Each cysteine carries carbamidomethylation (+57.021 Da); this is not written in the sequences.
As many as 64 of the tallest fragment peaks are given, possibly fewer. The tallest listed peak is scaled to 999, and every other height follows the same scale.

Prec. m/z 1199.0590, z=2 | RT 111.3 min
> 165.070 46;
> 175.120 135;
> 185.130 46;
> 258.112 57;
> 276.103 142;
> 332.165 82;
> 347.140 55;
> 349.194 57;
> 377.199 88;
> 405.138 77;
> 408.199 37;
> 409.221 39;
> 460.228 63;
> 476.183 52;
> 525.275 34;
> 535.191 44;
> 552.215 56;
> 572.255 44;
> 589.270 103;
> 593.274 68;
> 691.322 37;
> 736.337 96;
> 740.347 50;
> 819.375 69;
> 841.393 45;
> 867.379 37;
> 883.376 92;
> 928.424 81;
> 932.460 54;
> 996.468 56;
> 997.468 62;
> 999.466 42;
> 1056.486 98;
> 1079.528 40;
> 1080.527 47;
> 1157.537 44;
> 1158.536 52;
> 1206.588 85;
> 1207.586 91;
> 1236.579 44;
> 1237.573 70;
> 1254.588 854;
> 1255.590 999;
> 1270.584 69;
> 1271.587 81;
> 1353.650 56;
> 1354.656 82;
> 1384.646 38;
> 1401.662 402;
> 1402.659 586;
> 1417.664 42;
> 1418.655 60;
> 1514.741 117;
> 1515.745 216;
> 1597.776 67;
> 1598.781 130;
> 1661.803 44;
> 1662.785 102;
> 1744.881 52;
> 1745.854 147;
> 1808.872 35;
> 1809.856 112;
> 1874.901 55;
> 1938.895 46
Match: LAM(ox)QEFM(ox)IFPTGASTFSEAMR
Confidence: confident, 99%
Alternative assignments: none
Modifications: oxidation on M3 and oxidation on M7 | Chemical formula: C105H161N25O33S3 | Calculated monoisotopic mass: 2396.0851 Da | Matched intensity: 70% | Bond coverage: 17 of 20 | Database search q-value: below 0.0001 | Order not fixed by the main ion series: L1-A2, S17-E18, A19-M20
Assigned peaks:
| m/z | ion |
|---|---|
| 175.120 | y1 |
| 185.130 | b2 |
| 332.165 | b3 |
| 347.140 | internal-AM(ox)Q |
| 377.199 | y3 |
| 408.199 | internal-FM(ox)I |
| 460.228 | b4 |
| 476.183 | internal-AM(ox)QE |
| 525.275 | b5-CH4SO |
| 552.215 | internal-M(ox)QEF |
| 589.270 | b5 |
| 593.274 | y5 |
| 736.337 | b6 |
| 740.347 | y6 |
| 819.375 | b7-CH4SO |
| 841.393 | y7 |
| 883.376 | b7 |
| 928.424 | y8 |
| 932.460 | b8-CH4SO |
| 996.468 | b8 |
| 997.468 | b8 isotope |
| 999.466 | y9 |
| 1056.486 | y10 |
| 1079.528 | b9-CH4SO |
| 1080.527 | b9-CH4SO isotope |
| 1157.537 | y11 |
| 1158.536 | y11 isotope |
| 1236.579 | y12-H2O |
| 1237.573 | y12-NH3 |
| 1254.588 | y12 |
| 1255.590 | y12 isotope |
| 1384.646 | y13-NH3 |
| 1401.662 | y13 |
| 1402.659 | y13 isotope |
| 1514.741 | y14 |
| 1597.776 | y15-CH4SO |

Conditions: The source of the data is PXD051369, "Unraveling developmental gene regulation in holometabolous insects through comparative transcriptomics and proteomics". The sample derives from Bombyx mori. Recorded for this sample: material: whole animal; time: egg, freshly laid (white); stage: egg. The digestion used trypsin. Tandem mass spectra were obtained on Orbitrap Exploris 480 by means of HCD fragmentation.